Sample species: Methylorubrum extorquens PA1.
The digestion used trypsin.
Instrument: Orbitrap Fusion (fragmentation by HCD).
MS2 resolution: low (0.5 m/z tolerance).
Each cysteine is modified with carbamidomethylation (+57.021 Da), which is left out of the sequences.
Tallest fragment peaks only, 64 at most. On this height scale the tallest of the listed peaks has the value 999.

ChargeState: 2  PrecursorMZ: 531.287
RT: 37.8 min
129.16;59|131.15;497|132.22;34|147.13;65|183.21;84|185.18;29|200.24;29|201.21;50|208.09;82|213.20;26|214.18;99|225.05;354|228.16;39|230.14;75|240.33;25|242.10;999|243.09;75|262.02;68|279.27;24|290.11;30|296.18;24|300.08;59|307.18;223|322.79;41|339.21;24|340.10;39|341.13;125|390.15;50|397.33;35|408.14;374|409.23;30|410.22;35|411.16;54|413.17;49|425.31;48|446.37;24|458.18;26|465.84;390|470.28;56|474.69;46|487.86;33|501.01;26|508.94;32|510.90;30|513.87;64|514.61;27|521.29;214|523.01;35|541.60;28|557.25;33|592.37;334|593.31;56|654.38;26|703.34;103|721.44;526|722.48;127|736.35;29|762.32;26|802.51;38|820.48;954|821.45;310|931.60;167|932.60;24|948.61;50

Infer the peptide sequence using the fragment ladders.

Given a precursor m/z of 531.287 and a charge of 2+, the neutral mass equals 1060.559 Da.

y-ion ladder, read starting at the C-terminus, from H2O plus a proton (19.018):
y1 147.13: +128.11 = K/Q
y2 307.18: +160.05 = C(+57.02)
y3 408.14: +100.96 = T
y4 521.29: +113.15 = L/I
y5 592.37: +71.08 = A
y6 721.44: +129.07 = E
y7 820.48: +99.04 = V
y8 948.61: +128.13 = K/Q
Mass difference, last y ion to MH+: 112.96 = L/I

Take a proton (1.007) as the start and read the b series from the N-terminus:
b2 242.10: +241.09 = possibly K/Q + L/I (order not shown)
b3 341.13: +99.03 = V
b4 470.28: +129.15 = E
b6 654.38: +184.10 = possibly A + L/I, or P + S (order not shown)
From the final b ion to the whole peptide (MH+ minus water): 389.18 = a stretch of undetermined residues

The match is the peptide LQVEAITCK. Its calculated mass is 1060.559 Da. These steps cannot tell L from I or K from Q.

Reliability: very high, 99%
Fragment ions:
129.16,y1-H2O
147.13,y1
214.18,a2
225.05,b2-NH3
242.10,b2
290.11,y2-NH3
307.18,y2
341.13,b3
390.15,y3-H2O
408.14,y3
409.23,y3 M+1
470.28,b4
521.29,y4
592.37,y5
593.31,y5 M+1
654.38,b6
703.34,y6-H2O
721.44,y6
722.48,y6 M+1
802.51,y7-H2O
820.48,y7
821.45,y7 M+1
948.61,y8